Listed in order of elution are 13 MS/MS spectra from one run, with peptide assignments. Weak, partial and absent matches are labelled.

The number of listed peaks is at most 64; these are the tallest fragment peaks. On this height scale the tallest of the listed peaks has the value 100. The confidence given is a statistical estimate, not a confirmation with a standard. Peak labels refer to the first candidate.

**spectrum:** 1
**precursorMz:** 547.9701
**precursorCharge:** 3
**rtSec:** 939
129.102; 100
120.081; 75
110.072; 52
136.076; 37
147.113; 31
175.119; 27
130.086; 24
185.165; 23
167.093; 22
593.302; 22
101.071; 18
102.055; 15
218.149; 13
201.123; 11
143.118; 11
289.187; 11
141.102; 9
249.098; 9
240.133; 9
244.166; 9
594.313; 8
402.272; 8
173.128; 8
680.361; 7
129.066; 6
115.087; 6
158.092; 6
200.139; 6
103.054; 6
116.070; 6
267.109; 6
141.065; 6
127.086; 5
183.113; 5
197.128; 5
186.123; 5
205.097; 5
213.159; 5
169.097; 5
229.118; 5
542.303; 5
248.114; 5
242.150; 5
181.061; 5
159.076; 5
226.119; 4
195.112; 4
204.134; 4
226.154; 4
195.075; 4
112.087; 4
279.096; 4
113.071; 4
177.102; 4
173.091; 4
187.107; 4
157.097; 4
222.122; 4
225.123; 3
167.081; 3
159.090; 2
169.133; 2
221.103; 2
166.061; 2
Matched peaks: y1 +K at 147.113, y2 +A at 218.149, y3 +A at 289.187, y4 +I at 402.272, y6 +YD at 680.361, b2 +VL at 213.159, y1-H2O at 129.102, y1-NH3 at 130.086, y2-H2O at 200.139, y2-NH3 at 201.123, a2 at 185.165, immonium Q at 101.071, immonium E at 102.055, immonium H at 110.072, immonium Y at 136.076
Putative peptide: VLQHEKQVYDIAAK
Posterior probability: 0.90

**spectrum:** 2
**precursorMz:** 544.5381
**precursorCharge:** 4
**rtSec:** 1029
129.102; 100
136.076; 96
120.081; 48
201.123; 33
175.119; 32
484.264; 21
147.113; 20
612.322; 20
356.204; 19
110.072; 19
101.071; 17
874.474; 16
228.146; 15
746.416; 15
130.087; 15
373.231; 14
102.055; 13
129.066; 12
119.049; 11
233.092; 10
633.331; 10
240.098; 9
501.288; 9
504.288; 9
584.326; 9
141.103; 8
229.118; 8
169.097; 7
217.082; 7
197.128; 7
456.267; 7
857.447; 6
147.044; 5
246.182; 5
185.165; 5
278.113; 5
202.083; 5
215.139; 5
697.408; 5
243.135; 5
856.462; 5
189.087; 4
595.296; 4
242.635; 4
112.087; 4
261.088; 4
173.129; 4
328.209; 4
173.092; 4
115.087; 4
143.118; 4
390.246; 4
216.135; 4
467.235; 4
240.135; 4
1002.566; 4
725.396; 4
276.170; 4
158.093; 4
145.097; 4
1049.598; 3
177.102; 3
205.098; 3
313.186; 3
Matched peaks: y1 +R at 175.119, y3 +SK at 390.246, y4 +N at 504.288, y5 +E at 633.331, y6 +L at 746.416, y7 +Q at 874.474, y8 +K at 1002.566, b2 +RA at 228.146, b3 +Q at 356.204, b4 +Q at 484.264, b4++ at 242.635, b5 +Q at 612.322, y1-NH3 at 158.093, y7-H2O at 856.462, y7-NH3 at 857.447, b4-NH3 at 467.235, b5-NH3 at 595.296, a3 at 328.209, a4 at 456.267, a5 at 584.326, immonium Q at 101.071, immonium E at 102.055, immonium R-NH3 at 112.087, immonium F at 120.081
Putative peptide: RAQQQLEN(deam)GFKQLENSKR
Posterior probability: 0.98

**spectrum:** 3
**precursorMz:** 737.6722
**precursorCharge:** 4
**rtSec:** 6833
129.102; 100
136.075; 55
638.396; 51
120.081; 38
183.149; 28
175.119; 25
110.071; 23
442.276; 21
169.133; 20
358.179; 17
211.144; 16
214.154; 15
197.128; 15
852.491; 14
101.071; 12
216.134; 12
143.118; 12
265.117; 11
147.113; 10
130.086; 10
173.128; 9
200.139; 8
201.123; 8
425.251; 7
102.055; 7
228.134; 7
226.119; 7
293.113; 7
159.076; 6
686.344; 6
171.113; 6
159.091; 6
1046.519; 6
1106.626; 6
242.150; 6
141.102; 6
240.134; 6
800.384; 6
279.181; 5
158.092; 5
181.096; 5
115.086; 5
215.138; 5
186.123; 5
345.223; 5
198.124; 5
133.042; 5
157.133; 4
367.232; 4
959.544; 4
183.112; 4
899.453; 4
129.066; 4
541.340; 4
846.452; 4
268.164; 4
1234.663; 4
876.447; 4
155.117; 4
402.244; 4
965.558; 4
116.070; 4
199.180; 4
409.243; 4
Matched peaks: y1 +R at 175.119, y3 +VA at 345.223, y4 +P at 442.276, y5 +V at 541.340, y6 +P at 638.396, y8 +DV at 852.491, b2 +SK at 216.134, y1-NH3 at 158.092, y4-NH3 at 425.251, b2-H2O at 198.124, b4-NH3 at 409.243, internal-PVA at 268.164, internal-PIM(ox) at 358.179, internal-VPVA at 367.232, immonium Q at 101.071, immonium H at 110.071
Putative peptide: SKPIPIM(ox)PASPQKGHAVNLLDVPVPVAR
Posterior probability: 0.90

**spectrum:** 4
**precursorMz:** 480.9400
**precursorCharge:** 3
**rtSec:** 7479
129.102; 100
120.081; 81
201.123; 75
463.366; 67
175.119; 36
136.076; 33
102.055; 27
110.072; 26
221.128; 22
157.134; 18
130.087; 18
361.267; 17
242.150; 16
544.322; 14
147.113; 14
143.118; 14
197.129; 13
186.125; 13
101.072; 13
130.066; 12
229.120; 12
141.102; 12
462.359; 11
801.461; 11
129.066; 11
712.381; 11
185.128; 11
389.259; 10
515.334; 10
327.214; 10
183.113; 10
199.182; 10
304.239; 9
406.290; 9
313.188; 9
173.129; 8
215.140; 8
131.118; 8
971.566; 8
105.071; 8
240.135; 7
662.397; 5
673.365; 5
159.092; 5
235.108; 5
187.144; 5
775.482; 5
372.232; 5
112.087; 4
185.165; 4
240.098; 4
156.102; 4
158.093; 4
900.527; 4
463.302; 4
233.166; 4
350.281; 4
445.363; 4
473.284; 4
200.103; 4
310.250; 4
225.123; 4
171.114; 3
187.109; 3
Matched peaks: y1 +R at 175.119, y4 +AVQ at 473.284, y5 +A at 544.322, y6 +E at 673.365, y7 +K at 801.461, y8 +V at 900.527, y9 +A at 971.566, b2 +DI at 229.120, y1-NH3 at 158.093, a2 at 201.123, immonium Q at 101.072, immonium E at 102.055, immonium R-NH3 at 112.087
Putative peptide: DILQAVKEAAVQR
Posterior probability: 0.90

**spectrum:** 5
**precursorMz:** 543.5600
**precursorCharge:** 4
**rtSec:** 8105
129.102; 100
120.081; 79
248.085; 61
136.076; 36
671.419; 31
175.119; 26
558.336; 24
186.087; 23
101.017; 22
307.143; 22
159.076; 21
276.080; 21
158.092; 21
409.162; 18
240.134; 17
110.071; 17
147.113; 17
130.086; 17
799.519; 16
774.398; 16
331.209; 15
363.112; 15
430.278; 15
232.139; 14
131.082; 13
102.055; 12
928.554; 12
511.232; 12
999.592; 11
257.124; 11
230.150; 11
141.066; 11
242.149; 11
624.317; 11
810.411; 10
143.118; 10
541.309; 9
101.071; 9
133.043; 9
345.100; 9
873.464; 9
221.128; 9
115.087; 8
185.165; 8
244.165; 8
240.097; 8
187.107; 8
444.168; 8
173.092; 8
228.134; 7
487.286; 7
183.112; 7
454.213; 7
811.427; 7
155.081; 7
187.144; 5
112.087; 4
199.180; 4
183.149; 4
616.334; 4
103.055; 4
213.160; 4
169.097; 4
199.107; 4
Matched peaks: y1 +R at 175.119, y2 +G at 232.139, y3 +V at 331.209, y4 +V at 430.278, y5 +Q at 558.336, y6 +L at 671.419, y7 +K at 799.519, y8 +E at 928.554, y9 +A at 999.592, b2 +SA at 159.076, b5 +TKV at 487.286, b8 +TAD at 774.398, b9 +V at 873.464, y1-NH3 at 158.092, y5-NH3 at 541.309, b2-H2O at 141.066, a2 at 131.082, internal-NAA at 257.124, immonium Q at 101.071, immonium E at 102.055, immonium R-NH3 at 112.087
Putative peptide: SATKVTADVINAAEKLQVVGR via the M+1 peak
Posterior probability: 0.85

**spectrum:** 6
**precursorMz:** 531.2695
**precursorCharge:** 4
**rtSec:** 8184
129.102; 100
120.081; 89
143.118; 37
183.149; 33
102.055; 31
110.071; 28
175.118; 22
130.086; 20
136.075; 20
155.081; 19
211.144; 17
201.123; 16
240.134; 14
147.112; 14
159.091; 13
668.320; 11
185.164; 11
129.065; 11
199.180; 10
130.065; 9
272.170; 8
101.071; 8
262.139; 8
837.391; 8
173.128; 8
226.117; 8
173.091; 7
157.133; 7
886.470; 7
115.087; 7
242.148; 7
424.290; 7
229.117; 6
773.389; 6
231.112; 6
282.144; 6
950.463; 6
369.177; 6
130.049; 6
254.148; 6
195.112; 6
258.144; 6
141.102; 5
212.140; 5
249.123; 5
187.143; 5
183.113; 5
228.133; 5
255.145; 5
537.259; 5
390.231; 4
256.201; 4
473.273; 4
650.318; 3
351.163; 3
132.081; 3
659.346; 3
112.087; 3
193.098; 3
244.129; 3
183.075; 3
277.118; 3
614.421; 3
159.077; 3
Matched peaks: y1 +K at 147.112, y2 +D at 262.139, y3 +K at 390.231, y6 +NWM(ox) at 837.391, y7 +L at 950.463, y1-H2O at 129.102, y1-NH3 at 130.086, y2-H2O at 244.129, y4-CH4SO at 473.273, y5-CH4SO at 659.346, y6-CH4SO at 773.389, y7-CH4SO at 886.470, b2-H2O at 183.075, b3-H2O at 282.144, b6-H2O at 668.320, a1 at 102.055, a2 at 173.091, immonium F at 120.081, immonium W at 159.091
Putative peptide: EAVEKEFEPLLNWM(ox)KDK
Posterior probability: 0.90

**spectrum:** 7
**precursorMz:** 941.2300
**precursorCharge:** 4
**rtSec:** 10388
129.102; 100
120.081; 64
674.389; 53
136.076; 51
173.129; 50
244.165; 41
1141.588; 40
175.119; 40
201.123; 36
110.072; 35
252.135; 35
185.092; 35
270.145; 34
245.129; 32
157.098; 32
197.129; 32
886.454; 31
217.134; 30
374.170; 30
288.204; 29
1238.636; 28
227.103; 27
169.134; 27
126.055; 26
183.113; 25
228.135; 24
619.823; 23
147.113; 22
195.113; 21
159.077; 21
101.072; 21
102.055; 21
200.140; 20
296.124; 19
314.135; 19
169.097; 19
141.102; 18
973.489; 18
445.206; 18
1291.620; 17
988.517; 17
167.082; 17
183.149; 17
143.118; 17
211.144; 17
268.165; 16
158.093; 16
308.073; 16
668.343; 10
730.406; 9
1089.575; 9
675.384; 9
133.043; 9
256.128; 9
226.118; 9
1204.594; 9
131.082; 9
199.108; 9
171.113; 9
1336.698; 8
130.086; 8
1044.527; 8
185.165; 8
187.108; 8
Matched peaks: y1 +R at 175.119, y2 +I at 288.204, y6 at 674.389, y8 +PD at 886.454, y9 +S at 973.489, y10 +A at 1044.527, y11 +P at 1141.588, y12 +P at 1238.636, y12++ at 619.823, y13++ +P at 668.343, b2 +AK at 200.140, y1-NH3 at 158.093, b2-NH3 at 183.113, b23-H2O++ at 1204.594, internal-ASP at 256.128, internal-GLP at 268.165, internal-SPE-H2O at 296.124, internal-SPE at 314.135, internal-PFE at 374.170, internal-PFEA at 445.206, immonium Q at 101.072, immonium E at 102.055, immonium F at 120.081
Putative peptide: AKQVVSVVQDEEVGLPFEASPESPPPASPDGVTEIR via the M+1 peak
Posterior probability: 0.90

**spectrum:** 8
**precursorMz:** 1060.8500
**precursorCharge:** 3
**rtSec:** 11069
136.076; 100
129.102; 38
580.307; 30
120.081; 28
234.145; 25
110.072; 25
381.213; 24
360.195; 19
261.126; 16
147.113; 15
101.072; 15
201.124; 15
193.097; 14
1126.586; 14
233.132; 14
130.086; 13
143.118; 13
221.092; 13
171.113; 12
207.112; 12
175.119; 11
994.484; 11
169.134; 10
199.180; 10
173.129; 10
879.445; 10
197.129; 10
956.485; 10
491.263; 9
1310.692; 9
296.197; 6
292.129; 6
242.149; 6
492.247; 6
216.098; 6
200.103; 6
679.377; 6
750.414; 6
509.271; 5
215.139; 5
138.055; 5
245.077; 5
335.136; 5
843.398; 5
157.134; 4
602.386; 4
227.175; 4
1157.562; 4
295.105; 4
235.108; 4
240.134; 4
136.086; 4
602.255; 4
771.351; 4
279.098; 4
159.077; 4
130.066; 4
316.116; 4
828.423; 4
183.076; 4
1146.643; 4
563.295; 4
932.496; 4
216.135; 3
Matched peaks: y1 +K at 147.113, y2 +S at 234.145, y3 +F at 381.213, y4 +Q at 509.271, y5 +A at 580.307, y6 +V at 679.377, y7 +A at 750.414, y9 +DE at 994.484, b2 +LL at 227.175, b7 at 828.423, b8 +Q at 956.485, b10 +LG at 1126.586, y1-H2O at 129.102, y1-NH3 at 130.086, y2-H2O at 216.135, y4-H2O at 491.263, y4-NH3 at 492.247, a2 at 199.180, internal-LG-CO at 143.118, internal-LG at 171.113, internal-YG-CO at 193.097, internal-AQ at 200.103, internal-AY-CO at 207.112, internal-SQ at 216.098, internal-YG at 221.092, internal-AY at 235.108, internal-QL at 242.149, internal-DE at 245.077, internal-YD at 279.098, internal-YQ at 292.129, internal-DEA at 316.116, internal-GYN at 335.136, immonium Q at 101.072, immonium H at 110.072, immonium F at 120.081, immonium Y at 136.076
Putative peptide: LLAETHYQLGLAYGYNSQYDEAVAQFSK via the M+1 peak
Posterior probability: 0.90

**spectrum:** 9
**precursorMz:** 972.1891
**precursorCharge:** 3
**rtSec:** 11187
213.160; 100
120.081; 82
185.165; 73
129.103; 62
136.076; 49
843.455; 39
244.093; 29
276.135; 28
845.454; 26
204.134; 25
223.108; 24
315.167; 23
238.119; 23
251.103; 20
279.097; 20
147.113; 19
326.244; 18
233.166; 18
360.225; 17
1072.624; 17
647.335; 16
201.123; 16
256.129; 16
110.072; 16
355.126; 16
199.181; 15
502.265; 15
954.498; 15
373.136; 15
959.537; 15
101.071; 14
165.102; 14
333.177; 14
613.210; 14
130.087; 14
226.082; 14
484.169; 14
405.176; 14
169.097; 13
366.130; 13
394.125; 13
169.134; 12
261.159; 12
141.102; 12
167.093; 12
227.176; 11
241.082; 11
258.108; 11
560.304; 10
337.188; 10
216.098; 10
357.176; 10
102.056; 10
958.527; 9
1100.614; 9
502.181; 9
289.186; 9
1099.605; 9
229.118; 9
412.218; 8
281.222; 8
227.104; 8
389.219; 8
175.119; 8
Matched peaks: y1 +K at 147.113, y2 +G at 204.134, y3 +E at 333.177, y3++ at 167.093, y6 +GAV at 560.304, y7 +S at 647.335, y9 +PV at 843.455, y11 +KQ at 1099.605, b2 +VL at 213.160, b3 +I at 326.244, y1-H2O at 129.103, y1-NH3 at 130.087, y3-H2O at 315.167, y10-NH3 at 954.498, a2 at 185.165, internal-SGA at 216.098, internal-PAS-H2O at 238.119, internal-PAS at 256.129, internal-EEN-H2O at 355.126, internal-NEI at 357.176, internal-EEN at 373.136, internal-IFQ at 389.219, internal-FQE at 405.176, internal-QPVS at 412.218, internal-EENE at 502.181, internal-PASVF at 502.265, immonium Q at 101.071, immonium E at 102.056, immonium F at 120.081, y11 isotope at 1100.614
Putative peptide: VLIFQEENEIPASVFVKQPVSGAVEGK
Posterior probability: 0.90

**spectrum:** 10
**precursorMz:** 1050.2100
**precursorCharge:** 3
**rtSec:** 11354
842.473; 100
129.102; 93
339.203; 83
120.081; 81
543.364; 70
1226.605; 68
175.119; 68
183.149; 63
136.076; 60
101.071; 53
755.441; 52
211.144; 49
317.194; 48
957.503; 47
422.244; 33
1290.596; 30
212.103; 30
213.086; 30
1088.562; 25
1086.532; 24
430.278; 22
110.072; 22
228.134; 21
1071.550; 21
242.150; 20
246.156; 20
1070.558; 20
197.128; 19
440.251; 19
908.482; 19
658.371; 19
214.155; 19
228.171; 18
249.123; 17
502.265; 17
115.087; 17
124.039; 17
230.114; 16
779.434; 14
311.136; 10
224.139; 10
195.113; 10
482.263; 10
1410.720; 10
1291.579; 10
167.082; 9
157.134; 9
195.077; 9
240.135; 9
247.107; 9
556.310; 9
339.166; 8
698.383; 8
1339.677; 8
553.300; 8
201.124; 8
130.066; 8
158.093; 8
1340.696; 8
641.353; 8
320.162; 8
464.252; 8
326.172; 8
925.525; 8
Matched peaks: y1 +R at 175.119, y2 +A at 246.156, y3 +A at 317.194, y4 +L at 430.278, y5 +L at 543.364, y7 +PD at 755.441, y8 +S at 842.473, y9 +D at 957.503, y10 +E at 1086.532, y12 +GM(ox) at 1290.596, b2 +QL at 242.150, b6 at 698.383, b9 +VQY at 1088.562, y1-NH3 at 158.093, y12-CH4SO at 1226.605, y14-CH4SO at 1410.720, b2-H2O at 224.139, b4-NH3 at 482.263, b5-NH3 at 553.300, b7-H2O at 779.434, b8-NH3 at 908.482, b9-H2O at 1070.558, b9-NH3 at 1071.550, a1 at 101.071, a2 at 214.155, internal-PL-CO at 183.149, internal-PL at 211.144, internal-QT-H2O at 212.103, internal-PD at 213.086, internal-QV at 228.134, internal-QT at 230.114, internal-TF at 249.123, internal-TFA at 320.162, internal-PDL at 326.172, internal-PLQ at 339.203, internal-PLQT at 440.251, internal-QYPL at 502.265, immonium F at 120.081, immonium Y at 136.076
Putative peptide: QLKEAQVQYPLQTFAIGM(ox)EDSPDLLAAR
Posterior probability: 0.99

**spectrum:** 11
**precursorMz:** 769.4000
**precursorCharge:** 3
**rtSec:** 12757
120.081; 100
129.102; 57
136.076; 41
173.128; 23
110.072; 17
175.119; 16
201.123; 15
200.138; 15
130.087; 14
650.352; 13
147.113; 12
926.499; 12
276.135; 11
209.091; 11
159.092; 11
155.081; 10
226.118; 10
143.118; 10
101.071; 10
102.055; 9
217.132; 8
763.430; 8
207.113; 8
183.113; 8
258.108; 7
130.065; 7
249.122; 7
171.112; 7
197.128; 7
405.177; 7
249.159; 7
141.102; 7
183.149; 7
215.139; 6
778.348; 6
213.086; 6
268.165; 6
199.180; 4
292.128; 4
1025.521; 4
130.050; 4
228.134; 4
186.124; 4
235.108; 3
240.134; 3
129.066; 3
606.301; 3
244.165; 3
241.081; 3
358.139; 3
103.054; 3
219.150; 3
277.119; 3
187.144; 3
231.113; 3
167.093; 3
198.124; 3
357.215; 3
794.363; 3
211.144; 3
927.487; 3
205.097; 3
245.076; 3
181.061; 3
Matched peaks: y1 +K at 147.113, y5 at 650.352, y6 +I at 763.430, y7 +Y at 926.499, y1-H2O at 129.102, y1-NH3 at 130.087, y3-H2O at 357.215, b2-NH3 at 226.118, internal-FQE at 405.177, immonium Q at 101.071, immonium E at 102.055, immonium F at 120.081, immonium Y at 136.076
Putative peptide: NKDGKISFDEFVYIFQEVK
Posterior probability: 0.60

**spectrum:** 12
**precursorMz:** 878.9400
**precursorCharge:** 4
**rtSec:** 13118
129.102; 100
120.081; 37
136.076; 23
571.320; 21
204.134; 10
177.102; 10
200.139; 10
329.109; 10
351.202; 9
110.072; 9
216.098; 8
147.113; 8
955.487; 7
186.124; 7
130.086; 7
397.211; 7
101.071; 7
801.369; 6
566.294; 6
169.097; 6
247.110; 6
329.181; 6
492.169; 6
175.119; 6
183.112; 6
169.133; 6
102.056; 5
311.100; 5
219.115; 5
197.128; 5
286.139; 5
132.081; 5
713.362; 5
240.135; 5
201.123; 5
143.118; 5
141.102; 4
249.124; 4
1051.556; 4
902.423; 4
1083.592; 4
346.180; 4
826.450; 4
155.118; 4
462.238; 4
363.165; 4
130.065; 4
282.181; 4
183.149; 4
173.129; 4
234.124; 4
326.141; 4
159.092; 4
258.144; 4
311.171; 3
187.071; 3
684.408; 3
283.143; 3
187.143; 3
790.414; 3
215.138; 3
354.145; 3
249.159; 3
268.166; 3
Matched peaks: y1 +K at 147.113, y2 +G at 204.134, y3 +F at 351.202, y4++ +Q at 240.135, y5 +S at 566.294, y6 +F at 713.362, y7 +L at 826.450, y8 +E at 955.487, y9 +K at 1083.592, b2 +AK at 200.139, b3 +E at 329.181, b6++ +FTN at 346.180, b7 +V at 790.414, y1-H2O at 129.102, y1-NH3 at 130.086, y2-H2O at 186.124, y4-NH3 at 462.238, b2-NH3 at 183.112, b3-H2O at 311.171, internal-FTN at 363.165, immonium Q at 101.071, immonium E at 102.056, immonium F at 120.081, immonium Y at 136.076
Putative peptide: AKEFTNVYIKNFGEEVDDESLKELFSQFGK via the M+1 peak
Posterior probability: 0.90

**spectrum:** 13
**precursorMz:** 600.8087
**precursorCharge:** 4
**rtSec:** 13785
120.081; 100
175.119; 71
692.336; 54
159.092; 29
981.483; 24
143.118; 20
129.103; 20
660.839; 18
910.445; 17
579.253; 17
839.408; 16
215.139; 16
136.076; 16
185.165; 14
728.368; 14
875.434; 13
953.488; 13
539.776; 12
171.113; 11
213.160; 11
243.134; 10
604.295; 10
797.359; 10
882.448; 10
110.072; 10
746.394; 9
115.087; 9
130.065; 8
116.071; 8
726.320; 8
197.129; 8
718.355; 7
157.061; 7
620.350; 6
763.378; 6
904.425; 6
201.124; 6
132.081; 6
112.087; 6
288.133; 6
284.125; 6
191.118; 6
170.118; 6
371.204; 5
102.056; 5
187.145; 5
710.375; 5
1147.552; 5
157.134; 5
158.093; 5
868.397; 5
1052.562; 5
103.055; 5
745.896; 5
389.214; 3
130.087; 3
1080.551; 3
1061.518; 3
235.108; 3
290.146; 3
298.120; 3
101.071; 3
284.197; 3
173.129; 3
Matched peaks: y1 +R at 175.119, y2 +D at 290.146, y3 +V at 389.214, y8++ at 539.776, y9++ +E at 604.295, y10++ +L at 660.839, y11++ +V at 710.375, y12++ +A at 745.896, b2 +IS at 201.124, b6 at 692.336, b7 +F at 839.408, b8 +A at 910.445, b9 +A at 981.483, b10 +V at 1080.551, y1-NH3 at 158.093, y3-H2O at 371.204, y6-NH3 at 728.368, y7-NH3 at 875.434, y8-NH3 at 1061.518, a2 at 173.129, a8 at 882.448, a9 at 953.488, a10 at 1052.562, internal-AV-CO at 143.118, internal-AV at 171.113, internal-VL-CO at 185.165, internal-VL at 213.160, internal-LE-CO at 215.139, internal-LE at 243.134, internal-AVL at 284.197, immonium E at 102.056, immonium R-NH3 at 112.087, immonium F at 120.081, immonium Y at 136.076, immonium W at 159.092
Putative peptide: ISRGYDFAAVLEWFAERVDR
Posterior probability: 0.99

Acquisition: Origin (species): Homo sapiens. Experimental condition: strain: HUVEC (primary human umbilical vein endothelial cells); material: endothelial cells; extract: cytoplasmic protein fraction; treatment: untreated control; method: Q Exactive, data-dependent acquisition, label-free. Digestion of the proteins employed trypsin. Fragmented by HCD.